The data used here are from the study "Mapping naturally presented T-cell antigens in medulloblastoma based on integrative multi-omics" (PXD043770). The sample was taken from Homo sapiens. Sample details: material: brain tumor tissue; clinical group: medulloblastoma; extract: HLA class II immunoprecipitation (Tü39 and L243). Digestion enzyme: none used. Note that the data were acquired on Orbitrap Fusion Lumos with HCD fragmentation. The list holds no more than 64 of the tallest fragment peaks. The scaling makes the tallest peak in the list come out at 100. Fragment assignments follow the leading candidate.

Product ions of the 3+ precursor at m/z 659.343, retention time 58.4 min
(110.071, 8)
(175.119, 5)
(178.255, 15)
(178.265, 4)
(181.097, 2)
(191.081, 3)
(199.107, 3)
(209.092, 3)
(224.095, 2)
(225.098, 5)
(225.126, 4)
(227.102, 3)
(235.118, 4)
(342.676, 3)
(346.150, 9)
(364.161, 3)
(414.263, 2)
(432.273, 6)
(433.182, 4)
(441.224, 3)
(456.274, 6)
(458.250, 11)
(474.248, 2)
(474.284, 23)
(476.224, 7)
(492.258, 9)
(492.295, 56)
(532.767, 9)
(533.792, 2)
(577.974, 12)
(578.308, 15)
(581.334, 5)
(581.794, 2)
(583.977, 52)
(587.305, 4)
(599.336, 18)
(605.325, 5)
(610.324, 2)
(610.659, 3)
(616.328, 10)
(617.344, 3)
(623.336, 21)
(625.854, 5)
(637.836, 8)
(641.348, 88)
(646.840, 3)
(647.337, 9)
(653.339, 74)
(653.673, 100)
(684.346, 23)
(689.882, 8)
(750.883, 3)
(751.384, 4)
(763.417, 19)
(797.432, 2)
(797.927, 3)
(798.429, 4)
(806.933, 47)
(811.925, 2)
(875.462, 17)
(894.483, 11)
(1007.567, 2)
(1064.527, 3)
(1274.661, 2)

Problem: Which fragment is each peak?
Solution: 175.119: y1 +R, 458.250: y3 +PW, 684.346: y5 +PE, 342.676: y5++, 797.432: y6 +L, 894.483: y7 +P, 1007.567: y8 +L, 625.854: y10++ +SR, 689.882: y11++ +Q, 763.417: y12++ +F, 806.933: y13++ +S, 875.462: y14++ +H, 583.977: y14+++, 616.328: y15+++ +P, 227.102: b2 +EP, 364.161: b3 +H, 646.840: b11++, 441.224: y3-NH3, 617.344: y10-NH3++, 797.927: y13-H2O++, 209.092: b2-H2O, 346.150: b3-H2O, 433.182: b4-H2O, 476.224: b8-H2O++, 1064.527: b9-H2O, 532.767: b9-H2O++, 1274.661: b11-H2O, 637.836: b11-H2O++, 750.883: b13-H2O++, 199.107: a2, 653.339: p-H2O+++, 653.673: p-NH3+++, 225.098: int(HS), 235.118: int(PH), 110.071: Imm-H, 751.384: b13-H2O++ isotope, 798.429: y13-H2O++ isotope

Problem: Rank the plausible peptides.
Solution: EPHSFQSRLPLPEPWR
Confidence in the match: 99%